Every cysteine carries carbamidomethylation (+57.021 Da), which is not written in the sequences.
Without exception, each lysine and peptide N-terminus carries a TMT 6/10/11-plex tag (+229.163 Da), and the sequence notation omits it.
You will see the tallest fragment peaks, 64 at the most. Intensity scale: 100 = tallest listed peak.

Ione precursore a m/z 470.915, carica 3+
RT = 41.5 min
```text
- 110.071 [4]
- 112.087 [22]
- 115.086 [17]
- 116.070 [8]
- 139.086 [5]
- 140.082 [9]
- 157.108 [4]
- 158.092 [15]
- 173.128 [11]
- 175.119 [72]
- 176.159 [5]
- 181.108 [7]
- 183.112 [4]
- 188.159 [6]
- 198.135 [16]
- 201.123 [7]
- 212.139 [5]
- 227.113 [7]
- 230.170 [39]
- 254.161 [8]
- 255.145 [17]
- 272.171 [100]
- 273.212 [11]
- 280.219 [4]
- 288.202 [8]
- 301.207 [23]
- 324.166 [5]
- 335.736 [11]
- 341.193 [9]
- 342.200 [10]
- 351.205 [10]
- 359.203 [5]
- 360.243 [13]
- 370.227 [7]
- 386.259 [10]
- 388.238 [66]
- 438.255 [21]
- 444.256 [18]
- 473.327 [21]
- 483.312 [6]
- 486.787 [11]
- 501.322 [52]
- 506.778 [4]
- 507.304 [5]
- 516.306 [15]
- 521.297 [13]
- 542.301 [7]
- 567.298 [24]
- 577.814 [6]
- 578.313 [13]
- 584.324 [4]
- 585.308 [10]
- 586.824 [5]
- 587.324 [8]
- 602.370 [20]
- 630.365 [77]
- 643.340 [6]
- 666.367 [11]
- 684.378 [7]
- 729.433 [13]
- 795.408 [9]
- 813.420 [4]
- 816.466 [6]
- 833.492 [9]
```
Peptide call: ASLEVSRS(ph)PR
Confidence in the match: 98%
Formula: C53[13C]4H101N17[15N]O21P; Theoretical neutral mass: 1409.7231 Da; Share of listed intensity explained: 70%; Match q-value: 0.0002; From protein: Dolichol-phosphate mannosyltransferase subunit 1 (DPM1, O60762); Residues: 2-11; Precursor neutral mass: 1409.723 Da
Assigned peaks:
y1	175.119
y2	272.171
b1	301.207
b2	388.238
b3	501.322
b4	630.365
b5	729.433
b6	816.466
b7^2+	486.787
y1-H2O	157.108
y1-NH3	158.092
y2-H2O	254.161
y2-NH3	255.145
y3-H3PO4	341.193
y5-H3PO4	584.324
y6-H3PO4^2+	342.200
y9-H3PO4^2+	506.778
b2-H2O	370.227
b3-H2O	483.312
b8-H3PO4^2+	521.297
a1	273.212
a2	360.243
a3	473.327
a4	602.370
precursor-H3PO4^3+	438.255
internal SL-CO	173.128
internal SL-H2O	183.112
internal SL	201.123
immonium R-NH3	112.087
cleaved tag	230.170

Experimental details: The sample was sourced from Homo sapiens. Protease: trypsin. The instrument used was Q Exactive.